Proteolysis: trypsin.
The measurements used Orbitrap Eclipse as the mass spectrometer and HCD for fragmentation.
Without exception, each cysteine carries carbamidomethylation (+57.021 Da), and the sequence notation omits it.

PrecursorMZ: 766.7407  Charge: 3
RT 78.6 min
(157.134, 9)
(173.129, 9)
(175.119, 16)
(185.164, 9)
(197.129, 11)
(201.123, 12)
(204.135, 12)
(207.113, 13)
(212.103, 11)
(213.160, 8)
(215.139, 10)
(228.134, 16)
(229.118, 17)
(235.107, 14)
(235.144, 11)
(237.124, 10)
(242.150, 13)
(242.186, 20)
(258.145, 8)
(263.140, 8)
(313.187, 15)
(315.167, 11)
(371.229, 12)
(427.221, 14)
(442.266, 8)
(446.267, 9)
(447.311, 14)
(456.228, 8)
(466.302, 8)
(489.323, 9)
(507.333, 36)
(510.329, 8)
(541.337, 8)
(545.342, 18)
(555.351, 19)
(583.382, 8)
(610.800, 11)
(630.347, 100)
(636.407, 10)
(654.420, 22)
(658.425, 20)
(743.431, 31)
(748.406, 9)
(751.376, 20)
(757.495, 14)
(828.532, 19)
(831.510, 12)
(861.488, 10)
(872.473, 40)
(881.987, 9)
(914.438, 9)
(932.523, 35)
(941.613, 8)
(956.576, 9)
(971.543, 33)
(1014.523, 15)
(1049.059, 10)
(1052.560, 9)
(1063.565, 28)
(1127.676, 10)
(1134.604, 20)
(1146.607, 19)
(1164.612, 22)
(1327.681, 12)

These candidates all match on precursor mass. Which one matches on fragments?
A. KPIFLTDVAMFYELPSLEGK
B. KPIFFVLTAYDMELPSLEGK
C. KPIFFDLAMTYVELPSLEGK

Answer: C, KPIFFDLAMTYVELPSLEGK.

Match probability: 99%
Ions assigned:
- 173.129: int SL-28
- 201.123: int SL
- 204.135: y2
- 229.118: int DL
- 235.144: b4-17^2+
- 258.145: y5-18^2+
- 263.140: int YV
- 315.167: y3-18
- 427.221: int ELPS
- 630.347: y6
- 743.431: y7
- 748.406: b6
- 861.488: b7
- 872.473: y8
- 932.523: b8
- 971.543: y9
- 1063.565: b9
- 1134.604: y10
- 1146.607: b10-18
- 1164.612: b10
- 1327.681: b11